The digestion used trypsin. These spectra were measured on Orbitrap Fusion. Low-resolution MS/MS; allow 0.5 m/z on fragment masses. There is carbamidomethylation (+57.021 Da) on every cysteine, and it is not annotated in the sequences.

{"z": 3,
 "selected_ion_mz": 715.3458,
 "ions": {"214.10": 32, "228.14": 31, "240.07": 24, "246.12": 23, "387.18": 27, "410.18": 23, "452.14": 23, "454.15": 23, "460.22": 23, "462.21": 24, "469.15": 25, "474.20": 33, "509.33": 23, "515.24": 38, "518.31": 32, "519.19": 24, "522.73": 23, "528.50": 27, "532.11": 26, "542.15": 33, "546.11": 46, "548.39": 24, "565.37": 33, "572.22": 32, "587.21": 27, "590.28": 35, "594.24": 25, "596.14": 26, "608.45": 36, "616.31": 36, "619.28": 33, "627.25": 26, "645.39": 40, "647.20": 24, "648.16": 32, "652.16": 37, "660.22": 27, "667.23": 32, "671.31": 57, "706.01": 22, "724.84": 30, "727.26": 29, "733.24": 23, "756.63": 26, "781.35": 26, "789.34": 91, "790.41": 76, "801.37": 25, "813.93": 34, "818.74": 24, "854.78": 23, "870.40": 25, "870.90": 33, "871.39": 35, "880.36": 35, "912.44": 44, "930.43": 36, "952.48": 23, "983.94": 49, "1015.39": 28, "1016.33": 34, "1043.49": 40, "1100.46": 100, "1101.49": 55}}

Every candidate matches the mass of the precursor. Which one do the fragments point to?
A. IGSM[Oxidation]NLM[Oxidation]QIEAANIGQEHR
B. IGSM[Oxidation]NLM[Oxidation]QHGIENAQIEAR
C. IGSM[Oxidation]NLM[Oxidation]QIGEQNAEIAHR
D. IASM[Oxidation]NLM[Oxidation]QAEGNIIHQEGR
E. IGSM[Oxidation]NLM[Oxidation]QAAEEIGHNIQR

Answer: B, IGSM[Oxidation]NLM[Oxidation]QHGIENAQIEAR.

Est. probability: 99%
Marked peaks: y2+ at 246.12 | y5+ at 616.31 | y7+ at 801.37 | y8+ at 930.43 | y9+ at 1043.49 | y10+ at 1100.46 | y11++ at 619.28 | y15++ at 870.90 | y18++ at 1016.33 | b8++ at 454.15 | y2-H2O+ at 228.14 | b3-H2O+ at 240.07 | b4-H2O+ at 387.18 | b9++ or y9++ at 522.73